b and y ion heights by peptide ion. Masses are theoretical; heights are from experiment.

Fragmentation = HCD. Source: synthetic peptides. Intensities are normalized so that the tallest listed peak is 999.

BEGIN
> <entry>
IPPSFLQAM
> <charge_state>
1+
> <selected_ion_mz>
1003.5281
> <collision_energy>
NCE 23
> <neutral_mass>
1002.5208
211.144[115] (b_2)
349.154[33] (y_3)
395.229[49] (b_4)
542.297[281] (b_5)
609.307[56] (y_5)
655.381[559] (b_6)
783.440[842] (b_7)
793.391[382] (y_7)
854.477[999] (b_8)
890.444[948] (y_8)
END

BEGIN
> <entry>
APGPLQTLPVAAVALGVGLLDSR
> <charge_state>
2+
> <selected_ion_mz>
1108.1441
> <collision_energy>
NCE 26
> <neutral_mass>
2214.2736
169.097[17] (b_2)
175.119[26] (y_1)
262.151[170] (y_2)
323.171[6] (b_4)
377.178[29] (y_3)
436.255[65] (b_5)
490.262[19] (y_4)
564.314[117] (b_6)
603.346[14] (y_5)
660.367[90] (y_6)
665.362[71] (b_7)
759.436[28] (y_7)
778.446[393] (b_8)
816.457[114] (y_8)
875.499[9] (b_9)
929.541[64] (y_9)
974.567[41] (b_10)
995.588[35] (y_20++)
1000.579[111] (y_10)
1024.099[149] (y_21++)
1045.604[38] (b_11)
1072.625[220] (y_22++)
1099.647[216] (y_11)
1116.641[32] (b_12)
1170.684[89] (y_12)
1215.710[40] (b_13)
1241.721[99] (y_13)
1286.747[30] (b_14)
1340.790[35] (y_14)
1399.831[36] (b_15)
1437.842[999] (y_15)
1550.927[162] (y_16)
1555.921[22] (b_17)
1612.942[6] (b_18)
1651.974[165] (y_17)
1780.033[59] (y_18)
1954.137[35] (b_21)
END

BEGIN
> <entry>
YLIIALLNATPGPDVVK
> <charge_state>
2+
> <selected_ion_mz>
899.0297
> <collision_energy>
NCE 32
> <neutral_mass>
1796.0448
147.113[36] (y_1)
246.181[47] (y_2)
277.155[547] (b_2)
345.250[17] (y_3)
390.239[321] (b_3)
503.323[83] (b_4)
557.329[88] (y_5)
574.360[319] (b_5)
614.351[76] (y_6)
687.444[139] (b_6)
711.404[999] (y_7)
800.528[26] (b_7)
812.451[236] (y_8)
883.488[130] (y_9)
914.571[8] (b_8)
985.608[33] (b_9)
997.531[318] (y_10)
1110.615[268] (y_11)
1223.699[175] (y_12)
1294.737[205] (y_13)
1407.821[85] (y_14)
1520.905[16] (y_15)
END

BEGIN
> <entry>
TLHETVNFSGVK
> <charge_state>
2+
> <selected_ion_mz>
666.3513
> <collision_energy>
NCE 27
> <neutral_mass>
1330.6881
147.113[40] (y_1)
215.139[20] (b_2)
246.181[11] (y_2)
303.203[22] (y_3)
352.198[156] (b_3)
390.235[22] (y_4)
481.241[60] (b_4)
537.303[15] (y_5)
543.764[4] (b_10++)
559.285[999] (y_10++)
582.288[25] (b_5)
615.828[57] (y_11++)
651.346[47] (y_6)
681.357[12] (b_6)
750.414[39] (y_7)
795.400[12] (b_7)
851.462[161] (y_8)
942.468[11] (b_8)
980.505[218] (y_9)
1029.500[5] (b_9)
1086.521[21] (b_10)
1117.564[78] (y_10)
1185.590[18] (b_11)
END

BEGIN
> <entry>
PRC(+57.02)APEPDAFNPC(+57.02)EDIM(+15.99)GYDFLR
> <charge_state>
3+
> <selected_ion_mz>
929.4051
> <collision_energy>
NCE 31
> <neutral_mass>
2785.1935
175.119[212] (y_1)
254.161[82] (b_2)
288.203[105] (y_2)
291.644[33] (b_5++)
356.166[66] (b_6++)
404.692[38] (b_7++)
414.192[47] (b_3)
435.271[418] (y_3)
462.206[354] (b_8++)
485.229[313] (b_4)
497.724[631] (b_9++)
550.298[195] (y_4)
571.258[141] (b_10++)
582.282[38] (b_5)
628.280[231] (b_11++)
676.806[62] (b_12++)
711.324[999] (b_6)
717.805[59] (y_11++)
756.822[34] (b_13++)
766.331[768] (y_12++)
770.383[611] (y_6)
823.353[45] (y_13++)
878.856[130] (b_15++)
917.419[439] (y_7)
923.404[527] (b_8)
994.441[527] (b_9)
1030.503[202] (y_8)
1141.510[353] (b_10)
1145.530[226] (y_9)
1255.552[808] (b_11)
1274.572[247] (y_10)
1434.603[107] (y_11)
1531.656[361] (y_12)
1645.698[43] (y_13)
END

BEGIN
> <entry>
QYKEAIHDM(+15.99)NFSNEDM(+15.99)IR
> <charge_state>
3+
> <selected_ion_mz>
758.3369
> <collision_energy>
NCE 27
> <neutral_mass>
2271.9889
175.119[382] (y_1)
292.129[189] (b_2)
435.238[317] (y_3)
493.241[128] (b_8++)
514.229[89] (y_8++)
550.265[235] (y_4)
623.780[95] (b_10++)
644.768[117] (y_10++)
679.308[263] (y_5)
697.314[78] (b_11++)
770.811[722] (y_12++)
793.351[470] (y_6)
827.353[177] (y_13++)
862.872[359] (y_14++)
880.383[999] (y_7)
927.393[537] (y_15++)
991.441[825] (y_16++)
1027.451[294] (y_8)
1072.972[127] (y_17++)
1141.494[218] (y_9)
1288.530[147] (y_10)
1403.557[116] (y_11)
END

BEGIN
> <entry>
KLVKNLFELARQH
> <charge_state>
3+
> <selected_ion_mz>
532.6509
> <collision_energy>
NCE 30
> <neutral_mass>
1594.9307
156.077[575] (y_1)
220.622[15] (y_3++)
242.186[140] (b_2)
256.140[64] (y_4++)
284.135[39] (y_2)
292.200[9] (b_5++)
312.682[276] (y_5++)
341.255[241] (b_3)
348.742[38] (b_6++)
377.204[126] (y_6++)
422.276[83] (b_7++)
440.236[219] (y_3)
450.738[169] (y_7++)
469.350[55] (b_4)
486.797[126] (b_8++)
507.280[54] (y_8++)
511.274[778] (y_4)
543.340[87] (b_9++)
564.301[196] (y_9++)
583.393[35] (b_5)
624.358[758] (y_5)
628.349[556] (y_10++)
656.909[148] (b_11++)
677.883[999] (y_11++)
696.477[105] (b_6)
720.938[411] (b_12++)
734.425[766] (y_12++)
753.400[858] (y_6)
843.545[55] (b_7)
900.469[276] (y_7)
972.588[102] (b_8)
1013.553[78] (y_8)
1127.596[117] (y_9)
1255.691[20] (y_10)
END

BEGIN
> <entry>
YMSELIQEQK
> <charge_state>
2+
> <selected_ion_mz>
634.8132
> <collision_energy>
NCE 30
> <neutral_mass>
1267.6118
147.113[109] (y_1)
275.171[129] (y_2)
295.111[369] (b_2)
382.143[105] (b_3)
404.214[152] (y_3)
444.245[21] (y_7++)
487.761[17] (y_8++)
511.186[52] (b_4)
532.273[312] (y_4)
553.282[44] (y_9++)
624.270[50] (b_5)
645.357[347] (y_5)
737.354[30] (b_6)
758.441[247] (y_6)
887.483[145] (y_7)
974.515[999] (y_8)
1105.556[119] (y_9)
END

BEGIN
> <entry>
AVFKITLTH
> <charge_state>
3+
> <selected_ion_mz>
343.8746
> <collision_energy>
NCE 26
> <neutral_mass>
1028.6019
156.077[604] (y_1)
171.113[240] (b_2)
257.124[341] (y_2)
356.721[350] (y_6++)
370.208[150] (y_3)
430.255[830] (y_7++)
471.256[398] (y_4)
479.790[129] (y_8++)
584.340[999] (y_5)
712.435[237] (y_6)
END

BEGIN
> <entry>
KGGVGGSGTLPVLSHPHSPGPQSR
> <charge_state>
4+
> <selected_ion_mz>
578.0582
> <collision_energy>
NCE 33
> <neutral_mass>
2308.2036
175.119[21] (y_1)
186.124[6] (b_2)
243.145[7] (b_3)
244.135[9] (y_4++)
262.151[10] (y_2)
300.659[4] (b_8++)
321.172[65] (y_6++)
342.214[16] (b_4)
351.182[45] (b_9++)
364.688[15] (y_7++)
399.235[18] (b_5)
407.725[11] (b_10++)
433.217[15] (y_8++)
433.890[4] (y_12+++)
456.251[44] (b_11++)
456.257[44] (b_6)
481.744[106] (y_9++)
487.262[25] (y_4)
499.264[372] (y_14+++)
505.785[4] (b_12++)
536.958[12] (y_15+++)
543.289[35] (b_7)
544.284[39] (y_5)
550.273[64] (y_10++)
593.789[105] (y_11++)
600.310[87] (b_8)
641.337[241] (y_6)
650.331[325] (y_12++)
674.373[16] (b_15++)
683.361[288] (b_22+++)
699.865[194] (y_13++)
701.358[456] (b_9)
728.369[113] (y_7)
748.392[999] (y_14++)
804.934[31] (y_15++)
814.442[214] (b_10)
855.458[31] (y_16++)
865.427[32] (y_8)
962.480[273] (y_9)
1010.563[12] (b_12)
1099.539[16] (y_10)
1186.571[11] (y_11)
1299.655[6] (y_12)
END